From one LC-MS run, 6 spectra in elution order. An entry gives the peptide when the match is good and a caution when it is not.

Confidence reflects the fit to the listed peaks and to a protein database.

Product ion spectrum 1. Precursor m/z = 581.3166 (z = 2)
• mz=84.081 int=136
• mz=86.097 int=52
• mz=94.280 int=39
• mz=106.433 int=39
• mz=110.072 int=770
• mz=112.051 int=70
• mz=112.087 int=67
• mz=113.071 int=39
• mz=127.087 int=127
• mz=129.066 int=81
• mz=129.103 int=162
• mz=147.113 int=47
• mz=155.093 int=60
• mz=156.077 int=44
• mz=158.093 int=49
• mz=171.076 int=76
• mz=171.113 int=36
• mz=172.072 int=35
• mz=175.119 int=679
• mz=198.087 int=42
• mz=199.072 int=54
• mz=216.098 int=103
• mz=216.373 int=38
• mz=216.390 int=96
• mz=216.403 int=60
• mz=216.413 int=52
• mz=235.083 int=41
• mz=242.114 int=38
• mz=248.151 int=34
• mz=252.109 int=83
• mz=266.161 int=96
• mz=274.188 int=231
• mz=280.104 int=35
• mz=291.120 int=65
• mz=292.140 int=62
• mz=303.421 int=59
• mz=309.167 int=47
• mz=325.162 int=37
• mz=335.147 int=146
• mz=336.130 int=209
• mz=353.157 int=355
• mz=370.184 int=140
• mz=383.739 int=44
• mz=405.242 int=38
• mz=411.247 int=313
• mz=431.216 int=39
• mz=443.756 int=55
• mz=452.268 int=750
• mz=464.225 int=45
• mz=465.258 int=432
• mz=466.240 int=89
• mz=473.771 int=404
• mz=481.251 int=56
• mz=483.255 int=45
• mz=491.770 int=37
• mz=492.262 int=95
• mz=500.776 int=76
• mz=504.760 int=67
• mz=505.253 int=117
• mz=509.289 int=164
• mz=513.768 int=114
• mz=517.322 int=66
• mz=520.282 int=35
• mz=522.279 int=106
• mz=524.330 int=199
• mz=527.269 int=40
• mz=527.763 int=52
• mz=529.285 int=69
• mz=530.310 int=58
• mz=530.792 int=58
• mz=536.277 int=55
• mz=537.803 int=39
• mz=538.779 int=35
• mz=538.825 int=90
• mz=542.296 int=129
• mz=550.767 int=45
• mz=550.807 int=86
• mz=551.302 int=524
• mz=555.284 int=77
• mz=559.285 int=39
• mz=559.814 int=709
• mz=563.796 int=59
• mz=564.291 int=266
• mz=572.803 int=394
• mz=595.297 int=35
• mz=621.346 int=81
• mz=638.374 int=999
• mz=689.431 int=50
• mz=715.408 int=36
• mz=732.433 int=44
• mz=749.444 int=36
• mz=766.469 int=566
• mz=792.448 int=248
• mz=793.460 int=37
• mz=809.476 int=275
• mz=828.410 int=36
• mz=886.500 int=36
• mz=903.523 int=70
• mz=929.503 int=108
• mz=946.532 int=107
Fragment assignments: 175.119 = y1 +R; 274.188 = y2 +V; 411.247 = y3 +H; 524.330 = y4 +L; 638.374 = y5 +N; 809.476 = y6 +K(carb); 405.242 = y6(2+); 946.532 = y7 +H; 473.771 = y7(2+); 530.792 = y8(2+) +N; 216.098 = b2 +TN; 353.157 = b3 +H; 158.093 = y1-NH3; 621.346 = y5-NH3; 792.448 = y6-NH3; 929.503 = y7-NH3; 465.258 = y7-NH3(2+); 522.279 = y8-NH3(2+); 198.087 = b2-H2O; 199.072 = b2-NH3; 335.147 = b3-H2O; 336.130 = b3-NH3; 325.162 = a3; 572.803 = p-NH3(2+); 252.109 = int NH; 309.167 = int HK(carb); 86.097 = immonium L/I; 110.072 = immonium H; 112.087 = immonium R-NH3
ID: TNHK(carb)NLHVR
Assignment confidence: probable, 90%
Matched intensity: 49%
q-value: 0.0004
Organism: Candidatus Nitrospira

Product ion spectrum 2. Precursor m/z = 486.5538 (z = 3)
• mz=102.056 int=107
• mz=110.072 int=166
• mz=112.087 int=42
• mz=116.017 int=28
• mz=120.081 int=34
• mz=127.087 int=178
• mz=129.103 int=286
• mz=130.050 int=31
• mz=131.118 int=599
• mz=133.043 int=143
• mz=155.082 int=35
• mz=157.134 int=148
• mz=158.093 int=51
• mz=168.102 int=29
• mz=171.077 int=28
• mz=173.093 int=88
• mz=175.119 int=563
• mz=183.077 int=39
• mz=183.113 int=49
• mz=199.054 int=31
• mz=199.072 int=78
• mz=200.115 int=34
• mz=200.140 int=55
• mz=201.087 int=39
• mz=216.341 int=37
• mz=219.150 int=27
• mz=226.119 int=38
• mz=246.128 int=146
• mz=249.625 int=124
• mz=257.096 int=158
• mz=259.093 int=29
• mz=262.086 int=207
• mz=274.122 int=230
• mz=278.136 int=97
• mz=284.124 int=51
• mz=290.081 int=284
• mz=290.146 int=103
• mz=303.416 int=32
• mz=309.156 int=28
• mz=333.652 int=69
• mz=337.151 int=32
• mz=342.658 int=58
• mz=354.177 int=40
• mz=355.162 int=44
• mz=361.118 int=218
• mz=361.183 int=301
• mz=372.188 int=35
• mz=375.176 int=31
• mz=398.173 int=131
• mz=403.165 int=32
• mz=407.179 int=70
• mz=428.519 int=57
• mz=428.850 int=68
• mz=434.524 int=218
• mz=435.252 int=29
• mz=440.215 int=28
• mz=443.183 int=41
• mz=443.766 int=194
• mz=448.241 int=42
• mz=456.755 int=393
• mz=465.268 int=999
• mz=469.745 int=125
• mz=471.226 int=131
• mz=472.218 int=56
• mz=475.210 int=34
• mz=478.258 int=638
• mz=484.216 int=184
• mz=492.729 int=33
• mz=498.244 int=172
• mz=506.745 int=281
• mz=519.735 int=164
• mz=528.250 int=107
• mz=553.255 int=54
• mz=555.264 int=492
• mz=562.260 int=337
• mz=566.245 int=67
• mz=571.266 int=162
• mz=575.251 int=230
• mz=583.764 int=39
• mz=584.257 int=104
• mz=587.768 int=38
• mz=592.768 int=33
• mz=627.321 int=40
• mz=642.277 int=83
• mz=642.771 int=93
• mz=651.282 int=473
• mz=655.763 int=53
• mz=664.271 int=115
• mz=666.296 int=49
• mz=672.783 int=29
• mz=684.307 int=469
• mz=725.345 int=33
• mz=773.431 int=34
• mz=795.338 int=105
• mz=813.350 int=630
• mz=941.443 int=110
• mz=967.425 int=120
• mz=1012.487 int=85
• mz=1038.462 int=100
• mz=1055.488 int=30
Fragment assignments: 175.119 = y1 +R; 290.146 = y2 +D; 361.183 = y3 +A; 498.244 = y4 +H; 249.625 = y4(2+); 555.264 = y5 +G; 278.136 = y5(2+); 684.307 = y6 +E; 342.658 = y6(2+); 813.350 = y7 +E; 407.179 = y7(2+); 492.729 = y8(2+) +K(carb); 1055.488 = y9 +A; 528.250 = y9(2+); 592.768 = y10(2+) +E; 672.783 = y11(2+) +C(cam); 274.122 = b2 +LC(cam); 403.165 = b3 +E; 642.277 = b11(2+); 158.093 = y1-NH3; 666.296 = y6-H2O; 333.652 = y6-H2O(2+); 795.338 = y7-H2O; 398.173 = y7-H2O(2+); 967.425 = y8-NH3; 484.216 = y8-NH3(2+); 1038.462 = y9-NH3; 519.735 = y9-NH3(2+); 583.764 = y10-H2O(2+); 584.257 = y10-NH3(2+); 664.271 = y11-NH3(2+); 246.128 = a2; 354.177 = int EAK(carb)-H2O; 361.118 = int C(cam)EA; 372.188 = int EAK(carb); 102.056 = immonium E; 110.072 = immonium H; 112.087 = immonium R-NH3; 133.043 = immonium C(cam)
ID: LC(cam)EAK(carb)EEGHADR
Assignment confidence: favoured, 75%
Other candidates: other, outside chance, 25%

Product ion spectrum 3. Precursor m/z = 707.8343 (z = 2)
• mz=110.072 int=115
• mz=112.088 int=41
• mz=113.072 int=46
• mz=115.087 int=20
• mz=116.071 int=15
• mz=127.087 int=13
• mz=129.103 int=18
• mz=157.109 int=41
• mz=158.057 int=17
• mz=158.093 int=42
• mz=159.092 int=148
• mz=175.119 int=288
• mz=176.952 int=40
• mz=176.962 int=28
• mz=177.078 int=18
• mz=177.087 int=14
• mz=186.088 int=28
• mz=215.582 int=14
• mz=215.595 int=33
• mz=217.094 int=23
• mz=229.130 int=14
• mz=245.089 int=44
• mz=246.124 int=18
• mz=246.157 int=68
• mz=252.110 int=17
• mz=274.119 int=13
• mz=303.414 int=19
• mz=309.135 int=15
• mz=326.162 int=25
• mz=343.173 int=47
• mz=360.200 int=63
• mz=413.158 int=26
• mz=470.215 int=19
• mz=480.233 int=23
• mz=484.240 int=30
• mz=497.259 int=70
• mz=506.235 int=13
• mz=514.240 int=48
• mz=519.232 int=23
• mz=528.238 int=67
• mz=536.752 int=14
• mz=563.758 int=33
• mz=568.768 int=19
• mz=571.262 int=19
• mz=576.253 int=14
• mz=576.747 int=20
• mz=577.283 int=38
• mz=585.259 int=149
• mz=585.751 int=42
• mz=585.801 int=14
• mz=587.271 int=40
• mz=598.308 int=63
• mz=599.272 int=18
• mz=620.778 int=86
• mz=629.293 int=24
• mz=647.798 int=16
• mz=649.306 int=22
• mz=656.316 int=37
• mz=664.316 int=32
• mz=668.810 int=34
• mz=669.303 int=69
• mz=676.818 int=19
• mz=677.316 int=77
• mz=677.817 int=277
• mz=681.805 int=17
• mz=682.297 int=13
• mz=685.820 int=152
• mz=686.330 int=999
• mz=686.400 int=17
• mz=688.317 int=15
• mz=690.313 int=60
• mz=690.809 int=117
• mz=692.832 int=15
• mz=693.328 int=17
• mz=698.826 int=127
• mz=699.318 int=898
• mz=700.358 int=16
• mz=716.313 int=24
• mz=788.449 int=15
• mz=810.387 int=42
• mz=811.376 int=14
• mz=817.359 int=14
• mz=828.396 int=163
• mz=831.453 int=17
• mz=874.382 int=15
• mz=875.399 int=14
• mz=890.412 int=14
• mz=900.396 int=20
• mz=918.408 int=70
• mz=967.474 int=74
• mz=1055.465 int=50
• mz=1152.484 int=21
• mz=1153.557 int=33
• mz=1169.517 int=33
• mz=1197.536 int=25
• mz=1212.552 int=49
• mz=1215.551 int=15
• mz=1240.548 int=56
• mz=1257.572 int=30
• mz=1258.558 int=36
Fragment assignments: 175.119 = y1 +R; 246.157 = y2 +A; 360.200 = y3 +N; 497.259 = y4 +H; 598.308 = y5 +T; 828.396 = y7 +ET; 158.057 = b2 +(carb)-GG; 245.089 = b3 +S; 587.271 = b5 +WR; 716.313 = b6 +E; 817.359 = b7 +T; 918.408 = b8 +T; 1055.465 = b9 +H; 528.238 = b9(2+); 1169.517 = b10 +N; 585.259 = b10(2+); 1240.548 = b11 +A; 620.778 = b11(2+); 157.109 = y1-H2O; 158.093 = y1-NH3; 229.130 = y2-NH3; 343.173 = y3-NH3; 480.233 = y4-NH3; 810.387 = y7-H2O; 811.376 = y7-NH3; 967.474 = y8-NH3; 484.240 = y8-NH3(2+); 1153.557 = y9-NH3; 577.283 = y9-NH3(2+); 649.306 = y11-NH3(2+); 413.158 = b4-H2O; 900.396 = b8-H2O; 519.232 = b9-H2O(2+); 1152.484 = b10-NH3; 576.253 = b10-H2O(2+); 576.747 = b10-NH3(2+); 217.094 = a3; 688.317 = a6; 890.412 = a8; 1212.552 = a11; 698.826 = p-H2O(2+); 699.318 = p-NH3(2+); 186.088 = int NA; 246.124 = int SW-CO; 252.110 = int HN; 274.119 = int SW; 110.072 = immonium H; 112.088 = immonium R-NH3; 159.092 = immonium W
ID: (carb)-GGSWRETTHNAR
Assignment confidence: favoured, 80%
Other candidates: other, outside chance, 20%

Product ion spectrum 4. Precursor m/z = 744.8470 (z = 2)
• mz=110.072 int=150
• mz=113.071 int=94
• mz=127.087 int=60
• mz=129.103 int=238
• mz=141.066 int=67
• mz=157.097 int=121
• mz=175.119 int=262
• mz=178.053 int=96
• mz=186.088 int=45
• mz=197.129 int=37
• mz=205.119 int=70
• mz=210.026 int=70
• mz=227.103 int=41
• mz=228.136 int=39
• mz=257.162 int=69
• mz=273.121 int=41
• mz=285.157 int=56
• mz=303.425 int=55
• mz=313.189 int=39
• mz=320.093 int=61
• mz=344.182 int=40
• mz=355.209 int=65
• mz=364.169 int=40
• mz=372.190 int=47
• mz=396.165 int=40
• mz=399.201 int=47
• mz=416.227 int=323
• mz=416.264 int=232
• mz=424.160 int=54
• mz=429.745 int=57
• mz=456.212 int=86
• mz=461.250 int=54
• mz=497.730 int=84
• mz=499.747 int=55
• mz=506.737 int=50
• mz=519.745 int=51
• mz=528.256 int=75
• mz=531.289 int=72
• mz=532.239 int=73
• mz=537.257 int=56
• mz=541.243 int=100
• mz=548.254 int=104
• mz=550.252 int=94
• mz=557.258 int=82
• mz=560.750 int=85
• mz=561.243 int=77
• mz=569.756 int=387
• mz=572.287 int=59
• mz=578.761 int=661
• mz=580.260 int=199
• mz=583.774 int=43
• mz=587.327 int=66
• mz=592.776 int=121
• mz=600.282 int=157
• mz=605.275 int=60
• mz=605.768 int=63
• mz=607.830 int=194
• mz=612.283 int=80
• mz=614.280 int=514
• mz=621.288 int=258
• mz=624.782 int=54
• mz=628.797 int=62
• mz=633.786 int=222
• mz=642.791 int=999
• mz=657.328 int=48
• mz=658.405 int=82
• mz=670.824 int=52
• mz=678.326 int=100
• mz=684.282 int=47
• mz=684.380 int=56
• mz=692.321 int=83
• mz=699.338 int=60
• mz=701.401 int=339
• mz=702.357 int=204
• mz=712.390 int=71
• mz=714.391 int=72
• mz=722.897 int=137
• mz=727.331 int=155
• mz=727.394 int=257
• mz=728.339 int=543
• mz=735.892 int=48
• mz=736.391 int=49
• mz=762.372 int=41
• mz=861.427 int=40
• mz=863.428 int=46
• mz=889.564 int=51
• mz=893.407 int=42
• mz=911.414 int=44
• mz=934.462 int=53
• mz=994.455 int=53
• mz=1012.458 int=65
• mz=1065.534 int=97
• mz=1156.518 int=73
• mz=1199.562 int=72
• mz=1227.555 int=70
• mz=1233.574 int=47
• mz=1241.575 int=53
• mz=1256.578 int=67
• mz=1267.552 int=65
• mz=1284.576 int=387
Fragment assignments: 205.119 = y2 +VS; 762.372 = y9; 1065.534 = y11 +RF; 424.160 = b4; 580.260 = b5 +R; 727.331 = b6 +F; 911.414 = b8 +PS; 456.212 = b8(2+); 1012.458 = b9 +T; 506.737 = b9(2+); 550.252 = b10(2+) +S; 1156.518 = b11 +G; 578.761 = b11(2+); 1227.555 = b12 +A; 614.280 = b12(2+); 1284.576 = b13 +G; 642.791 = b13(2+); 692.321 = b14(2+) +V; 372.190 = y5-H2O; 893.407 = b8-H2O; 994.455 = b9-H2O; 497.730 = b9-H2O(2+); 541.243 = b10-H2O(2+); 569.756 = b11-H2O(2+); 605.275 = b12-H2O(2+); 605.768 = b12-NH3(2+); 1267.552 = b13-NH3; 633.786 = b13-H2O(2+); 396.165 = a4; 699.338 = a6; 1199.562 = a12; 1256.578 = a13; 129.103 = int GV-CO; 157.097 = int GV; 186.088 = int GAG; 228.136 = int AGV; 273.121 = int SGAG; 285.157 = int GAGV; 110.072 = immonium H
ID: (carb)-GEGHRFPSTSGAGVS
Assignment confidence: favoured, 75%
Other candidates: other, outside chance, 25%

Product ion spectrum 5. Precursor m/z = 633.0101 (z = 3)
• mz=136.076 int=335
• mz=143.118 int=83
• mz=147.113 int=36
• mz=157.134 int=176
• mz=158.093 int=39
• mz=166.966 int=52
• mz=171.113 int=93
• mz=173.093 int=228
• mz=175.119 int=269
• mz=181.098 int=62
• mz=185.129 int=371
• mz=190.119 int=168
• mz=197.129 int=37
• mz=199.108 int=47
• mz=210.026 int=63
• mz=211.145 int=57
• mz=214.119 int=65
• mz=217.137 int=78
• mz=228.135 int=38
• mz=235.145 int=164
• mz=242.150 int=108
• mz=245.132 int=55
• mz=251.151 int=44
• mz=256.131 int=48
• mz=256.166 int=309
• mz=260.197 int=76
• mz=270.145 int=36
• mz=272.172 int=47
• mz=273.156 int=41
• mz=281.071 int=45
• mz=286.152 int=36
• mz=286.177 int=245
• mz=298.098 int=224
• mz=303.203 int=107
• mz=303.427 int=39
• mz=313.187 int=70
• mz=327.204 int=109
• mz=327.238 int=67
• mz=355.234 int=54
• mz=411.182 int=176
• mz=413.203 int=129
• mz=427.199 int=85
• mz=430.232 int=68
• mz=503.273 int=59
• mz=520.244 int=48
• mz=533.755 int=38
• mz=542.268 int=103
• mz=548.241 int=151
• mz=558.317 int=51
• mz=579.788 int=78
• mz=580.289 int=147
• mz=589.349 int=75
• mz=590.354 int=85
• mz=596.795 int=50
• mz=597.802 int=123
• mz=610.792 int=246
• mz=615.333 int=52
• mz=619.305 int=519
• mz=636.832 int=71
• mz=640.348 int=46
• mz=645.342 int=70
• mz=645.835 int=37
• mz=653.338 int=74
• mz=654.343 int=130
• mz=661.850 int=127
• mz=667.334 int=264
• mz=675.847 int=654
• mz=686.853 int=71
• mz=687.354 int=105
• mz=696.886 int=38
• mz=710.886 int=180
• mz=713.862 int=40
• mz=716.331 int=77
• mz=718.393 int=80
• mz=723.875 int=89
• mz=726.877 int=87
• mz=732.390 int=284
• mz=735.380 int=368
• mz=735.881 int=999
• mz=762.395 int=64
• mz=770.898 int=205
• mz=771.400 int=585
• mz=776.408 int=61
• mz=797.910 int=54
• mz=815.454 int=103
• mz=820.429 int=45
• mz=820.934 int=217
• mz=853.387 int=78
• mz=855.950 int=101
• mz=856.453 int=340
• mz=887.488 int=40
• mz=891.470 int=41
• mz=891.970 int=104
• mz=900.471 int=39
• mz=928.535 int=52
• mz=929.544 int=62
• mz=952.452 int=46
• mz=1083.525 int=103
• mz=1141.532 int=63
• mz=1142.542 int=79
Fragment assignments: 175.119 = y1 +R; 503.273 = y4 +AAW; 430.232 = y7(2+) +RAE; 579.788 = y10(2+) +PSD; 686.853 = y12(2+) +TL; 735.380 = y13(2+) +P; 770.898 = y14(2+) +A; 820.429 = y15(2+) +V; 855.950 = y16(2+) +A; 891.470 = y17(2+) +A; 185.129 = b2 +LA; 256.166 = b3 +A; 355.234 = b4 +V; 696.886 = b14(2+); 158.093 = y1-NH3; 1141.532 = y10-NH3; 157.134 = a2; 327.238 = a4; 242.150 = int AAV; 270.145 = int APT; 313.187 = int AAVA; 413.203 = int LPSD; 580.289 = y10(2+) iso1; 687.354 = y12(2+) iso1; 735.881 = y13(2+) iso1; 771.400 = y14(2+) iso1; 820.934 = y15(2+) iso1; 856.453 = y16(2+) iso1; 891.970 = y17(2+) iso1; 1142.542 = y10-NH3 iso1
ID: LAAVAPTLPSDRAEAAWR picked at isotope +2
Assignment confidence: probable, 90%
Matched intensity: 41%
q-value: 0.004
Organism: Candidatus Nitrospira

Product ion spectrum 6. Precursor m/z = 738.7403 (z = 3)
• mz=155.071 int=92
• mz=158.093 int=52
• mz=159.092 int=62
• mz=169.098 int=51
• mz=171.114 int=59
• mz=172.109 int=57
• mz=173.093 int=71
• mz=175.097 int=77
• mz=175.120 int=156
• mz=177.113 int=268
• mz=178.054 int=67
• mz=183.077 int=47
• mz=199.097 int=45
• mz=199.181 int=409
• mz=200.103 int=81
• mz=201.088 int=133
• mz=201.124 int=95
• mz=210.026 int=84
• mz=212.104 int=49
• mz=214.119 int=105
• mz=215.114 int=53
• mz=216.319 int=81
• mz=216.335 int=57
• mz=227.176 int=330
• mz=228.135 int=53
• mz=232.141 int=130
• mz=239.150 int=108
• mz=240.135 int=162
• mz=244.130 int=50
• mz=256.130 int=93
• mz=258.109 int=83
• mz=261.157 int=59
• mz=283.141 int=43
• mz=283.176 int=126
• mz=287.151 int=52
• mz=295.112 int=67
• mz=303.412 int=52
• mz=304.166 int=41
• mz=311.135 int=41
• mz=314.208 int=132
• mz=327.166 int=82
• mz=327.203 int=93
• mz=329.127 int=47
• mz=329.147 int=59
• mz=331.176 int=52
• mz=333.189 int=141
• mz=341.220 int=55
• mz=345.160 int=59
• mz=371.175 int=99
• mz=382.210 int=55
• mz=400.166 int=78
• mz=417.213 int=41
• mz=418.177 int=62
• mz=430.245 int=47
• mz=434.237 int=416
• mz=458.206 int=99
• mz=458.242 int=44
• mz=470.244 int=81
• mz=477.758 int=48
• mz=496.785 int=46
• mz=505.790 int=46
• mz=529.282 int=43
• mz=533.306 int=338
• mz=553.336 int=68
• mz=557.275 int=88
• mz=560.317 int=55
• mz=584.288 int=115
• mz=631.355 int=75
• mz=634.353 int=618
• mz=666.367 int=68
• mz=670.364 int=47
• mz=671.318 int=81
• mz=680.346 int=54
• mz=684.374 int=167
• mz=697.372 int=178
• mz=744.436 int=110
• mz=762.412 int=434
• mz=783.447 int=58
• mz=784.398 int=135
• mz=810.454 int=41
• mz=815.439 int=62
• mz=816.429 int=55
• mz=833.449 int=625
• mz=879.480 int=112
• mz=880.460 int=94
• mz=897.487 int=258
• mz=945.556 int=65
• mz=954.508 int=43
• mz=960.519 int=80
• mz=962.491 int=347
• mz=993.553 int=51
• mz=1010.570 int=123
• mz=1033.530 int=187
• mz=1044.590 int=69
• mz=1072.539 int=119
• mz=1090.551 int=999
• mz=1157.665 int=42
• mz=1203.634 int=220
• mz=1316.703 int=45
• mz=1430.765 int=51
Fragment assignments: 175.120 = y1 +R; 232.141 = y2 +G; 333.189 = y3 +T; 434.237 = y4 +T; 533.306 = y5 +V; 634.353 = y6 +T; 762.412 = y7 +Q; 833.449 = y8 +A; 962.491 = y9 +E; 1033.530 = y10 +A; 1090.551 = y11 +G; 1203.634 = y12 +L; 1430.765 = y14 +NL; 227.176 = b2 +LL; 314.208 = b3 +S; 553.336 = b6 +PAA; 684.374 = b7 +M; 783.447 = b8 +V; 897.487 = b9 +N; 1010.570 = b10 +L; 158.093 = y1-NH3; 215.114 = y2-NH3; 417.213 = y4-NH3; 815.439 = y8-H2O; 816.429 = y8-NH3; 1072.539 = y11-H2O; 666.367 = b7-H2O; 879.480 = b9-H2O; 880.460 = b9-NH3; 993.553 = b10-NH3; 199.181 = a2; 169.098 = int PA; 171.114 = int LG; 172.109 = int AQ-CO; 173.093 = int AE-CO; 183.077 = int AE-H2O; 200.103 = int AQ; 201.088 = int AE; 201.124 = int LS; 214.119 = int VN; 228.135 = int NL; 240.135 = int PAA; 256.130 = int SPA; 258.109 = int GAE; 311.135 = int EAQ-H2O; 327.166 = int SPAA; 327.203 = int VNL; 329.147 = int EAQ; 341.220 = int NLL; 345.160 = int MVN; 371.175 = int PAAM; 458.242 = int MVNL; 470.244 = int PAAMV; 584.288 = int PAAMVN
ID: LLSPAAMVNLLGAEAQTVTTGR picked at isotope +1
Assignment confidence: secure, 99%
Matched intensity: 73%
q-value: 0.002
Organism: Candidatus Nitrospira

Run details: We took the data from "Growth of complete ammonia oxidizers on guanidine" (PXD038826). Taxonomy: Candidatus Nitrospira inopinata. Enzyme: trypsin. Spectra from Q Exactive HF, fragmentation method HCD.